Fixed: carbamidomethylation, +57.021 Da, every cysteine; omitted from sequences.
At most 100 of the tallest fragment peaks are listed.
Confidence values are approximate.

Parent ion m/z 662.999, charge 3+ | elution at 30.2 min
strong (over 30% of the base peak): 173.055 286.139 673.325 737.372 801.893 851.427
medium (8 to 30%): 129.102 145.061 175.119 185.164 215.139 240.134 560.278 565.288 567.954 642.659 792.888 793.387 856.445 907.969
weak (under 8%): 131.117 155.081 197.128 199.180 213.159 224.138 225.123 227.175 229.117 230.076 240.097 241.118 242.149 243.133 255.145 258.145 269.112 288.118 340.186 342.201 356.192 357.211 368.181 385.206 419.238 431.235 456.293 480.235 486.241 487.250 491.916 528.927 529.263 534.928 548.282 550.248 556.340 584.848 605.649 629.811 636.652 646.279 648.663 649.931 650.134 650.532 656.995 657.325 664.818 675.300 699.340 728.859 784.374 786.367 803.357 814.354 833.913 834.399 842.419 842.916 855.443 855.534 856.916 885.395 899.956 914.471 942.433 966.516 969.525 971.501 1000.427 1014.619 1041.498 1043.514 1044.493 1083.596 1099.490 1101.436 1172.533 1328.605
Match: (carb)-ELVEKSEAVRQDEQQR
Probability: 99%
Mods: carbamylation on the N-terminus
Formula: C80H135N27O32
Explained intensity: 69%
Bonds covered: 14 of 15
Species: Homo sapiens
Neutral mass: 1985.975 Da
Residues the ladder does not order: A8-V9
Marked peaks:
m/z 801.893: y13++
m/z 851.427: y14++
m/z 737.372: y12++
m/z 173.055: b1
m/z 673.325: y11++
m/z 286.139: b2
m/z 793.387: y13-NH3++
m/z 560.278: y4
m/z 907.969: y15++
m/z 175.119: y1
m/z 792.888: y13-H2O++
m/z 565.288: y9++
m/z 185.164: int LV-CO
m/z 145.061: a1
m/z 567.954: y14+++
m/z 657.325: parent-NH3+++
m/z 605.649: y15+++
m/z 629.811: y10++
m/z 258.145: a2
m/z 431.235: y3
m/z 842.916: b14++
m/z 728.859: y12-NH3++
m/z 385.206: b3
m/z 803.357: y6
m/z 213.159: int LV
m/z 942.433: y7-NH3
m/z 1328.605: y11-NH3
m/z 229.117: int VE
m/z 342.201: int LVE
m/z 842.419: y14-H2O++
m/z 357.211: a3
m/z 675.300: y5
m/z 664.818: y11-NH3++
m/z 480.235: y7++
m/z 1041.498: y8-NH3
m/z 656.995: parent-H2O+++
m/z 834.399: b14-NH3++
m/z 534.928: y13+++
m/z 288.118: int SEA

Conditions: Source organism: Homo sapiens. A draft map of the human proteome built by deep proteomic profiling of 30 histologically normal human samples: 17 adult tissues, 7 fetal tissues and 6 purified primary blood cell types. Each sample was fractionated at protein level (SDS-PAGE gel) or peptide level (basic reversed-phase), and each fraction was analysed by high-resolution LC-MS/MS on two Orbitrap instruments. The sample: clinical group: histologically normal; time: fetal; material: testis; extract: basic reversed-phase peptide fractionation; method: basic reversed-phase fractionation, LTQ Orbitrap Elite; fraction: 03. Cleavage enzyme: trypsin. The fragments were produced by HCD.